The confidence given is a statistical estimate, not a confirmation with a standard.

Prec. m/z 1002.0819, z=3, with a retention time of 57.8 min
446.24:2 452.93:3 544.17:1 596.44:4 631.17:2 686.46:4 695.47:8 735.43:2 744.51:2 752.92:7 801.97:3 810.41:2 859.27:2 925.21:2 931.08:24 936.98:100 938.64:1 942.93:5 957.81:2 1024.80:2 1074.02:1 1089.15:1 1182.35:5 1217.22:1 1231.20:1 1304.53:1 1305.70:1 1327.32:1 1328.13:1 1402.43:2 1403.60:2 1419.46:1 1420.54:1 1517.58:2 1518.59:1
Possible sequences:
1. (+229.16)-FS(+79.97)GEEGEIEDDES(+79.97)GTENREEK(+229.16) 0.90
2. (+229.16)-FS(+79.97)GEEGEIEDDESGT(+79.97)ENREEK(+229.16) 0.05
Localization is not certain.
Modifications: a TMT 6/10/11-plex tag on the N-terminus, phosphorylation on S2, phosphorylation on S13 and a TMT 6/10/11-plex tag on K21; Chemical formula: C111[13C]8H186N28[15N]2O56P2; Theoretical neutral mass: 3003.2313 Da; Mass error: -2.5 ppm; Bonds covered: 2 of 20; Protein's organism: Homo sapiens; Order not fixed by the main ion series: F1-S13, G14-E16, N17-K21
Matched peaks (top candidate):
446.24: b2-H3PO4
452.93: y5(2+)
596.44: y8(2+)
695.47: y10-H3PO4(2+)
752.92: y11-H3PO4(2+)
931.08: y14-H3PO4(2+)
936.98: b15-H3PO4(2+)
1024.80: y16-H3PO4(2+)
1182.35: y19-H3PO4(2+)
1304.53: b10-H3PO4
1305.70: b10-H3PO4 iso1
1419.46: b11-H3PO4
1420.54: b11-H3PO4 iso1

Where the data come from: The sample is from Homo sapiens. Recorded for this sample: strain: HEK293T; material: cells; extract: phosphopeptide enrichment (Fe-NTA); fraction: 1. Proteolytic enzyme: trypsin. Fragmentation: CID; instrument: Orbitrap Fusion Lumos. Fragment tolerance: 0.5 m/z.